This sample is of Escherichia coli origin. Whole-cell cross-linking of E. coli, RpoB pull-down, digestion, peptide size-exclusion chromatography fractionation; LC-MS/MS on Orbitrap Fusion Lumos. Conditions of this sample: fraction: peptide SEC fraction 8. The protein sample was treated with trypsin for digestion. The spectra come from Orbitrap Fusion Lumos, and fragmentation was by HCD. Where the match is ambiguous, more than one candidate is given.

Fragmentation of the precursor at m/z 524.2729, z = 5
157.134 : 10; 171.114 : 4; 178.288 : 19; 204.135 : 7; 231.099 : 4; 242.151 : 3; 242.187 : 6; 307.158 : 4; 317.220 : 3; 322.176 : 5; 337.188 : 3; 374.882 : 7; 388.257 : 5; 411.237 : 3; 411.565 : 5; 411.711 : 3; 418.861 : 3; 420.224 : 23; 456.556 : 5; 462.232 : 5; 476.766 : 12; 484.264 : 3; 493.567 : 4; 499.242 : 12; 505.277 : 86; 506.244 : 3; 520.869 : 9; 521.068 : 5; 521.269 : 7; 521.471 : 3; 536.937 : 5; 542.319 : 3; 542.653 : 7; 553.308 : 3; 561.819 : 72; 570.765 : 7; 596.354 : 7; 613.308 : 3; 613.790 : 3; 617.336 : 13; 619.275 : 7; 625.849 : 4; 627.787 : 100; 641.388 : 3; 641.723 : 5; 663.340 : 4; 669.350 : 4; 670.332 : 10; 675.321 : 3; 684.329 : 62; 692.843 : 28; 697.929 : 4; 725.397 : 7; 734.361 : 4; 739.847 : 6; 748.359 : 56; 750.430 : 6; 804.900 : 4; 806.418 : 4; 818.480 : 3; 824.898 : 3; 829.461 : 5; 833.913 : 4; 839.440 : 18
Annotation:
ion	m/z
y2	204.135
y3	317.220
y4	388.257
y6	596.354
y7	725.397
y8	839.440
y8^2	420.224
y9^2	476.766
y10^2	505.277
y10^3	337.188
y11^2	561.819
y11^3	374.882
y12^2	625.849
b4	484.264
b5	613.308
b5^2	307.158
b8^2	506.244
b9^2	570.765
b10^2	627.787
b10^3	418.861
b11^2	684.329
b11^3	456.556
b12^2	748.359
b12^3	499.242
b13^2	804.900
b13^3	536.937
y8-17^2	411.711
y11-17^2	553.308
y12-17^2	617.336
b10-17^2	619.275
b11-18^2	675.321
b12-17^2	739.847
b14-17^2	824.898
precursor-17^5	520.869
int. LG	171.114
int. LQ	242.151
precursor-17^5 13C	521.068
precursor-17^5 13C2	521.269
precursor-17^5 13C3	521.471
Leading candidate: VRNNEFNHENLQLGINEAHALGK
Confidence in the match: confident, 99%
PTMs: none
Elemental formula: C112H177N37O36
Calculated monoisotopic mass: 2616.3157 Da
Error: +4.7 ppm
Bond coverage: 15 of 22
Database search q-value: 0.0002
Protein match: tRNA hydroxylation protein P (trhP, P76403)
Position in protein: 38-60
Species: Escherichia coli
Order not fixed by the main ion series: V1-N4, F6-H8, A18-H19, G22-K23